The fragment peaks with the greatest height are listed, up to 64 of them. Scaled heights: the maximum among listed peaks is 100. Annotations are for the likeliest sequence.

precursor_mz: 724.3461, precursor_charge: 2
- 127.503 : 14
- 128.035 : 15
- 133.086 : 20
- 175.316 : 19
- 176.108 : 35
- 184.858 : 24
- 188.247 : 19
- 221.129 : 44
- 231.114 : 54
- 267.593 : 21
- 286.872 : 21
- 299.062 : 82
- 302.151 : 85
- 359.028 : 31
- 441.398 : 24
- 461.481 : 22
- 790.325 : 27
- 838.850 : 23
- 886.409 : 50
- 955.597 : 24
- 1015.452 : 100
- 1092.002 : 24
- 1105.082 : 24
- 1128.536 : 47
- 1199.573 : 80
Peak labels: 886.409 (y7) | 1015.452 (y8) | 1128.536 (y9) | 1199.573 (y10) | 231.114 (b2-H2O) | 302.151 (b3-H2O) | 221.129 (a2)
Candidate peptides:
1. FTAIENSEFFSR, probability 0.90
Mods: none; Elemental formula: C66H94N16O21; Calculated mass: 1446.6779 Da; Explained intensity: 49%; Protein match: Phospholipid scramblase (PLSCR, A0A509AGE2); Organism: Plasmodium berghei; Residues the ladder does not order: F1-T2, N6-R12

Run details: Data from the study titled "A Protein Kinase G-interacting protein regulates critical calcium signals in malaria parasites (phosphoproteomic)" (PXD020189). The sample originates from Plasmodium berghei ANKA. Recorded for this sample: strain: ANKA. Digestion of the proteins employed trypsin. Source instrument: Orbitrap Fusion Lumos.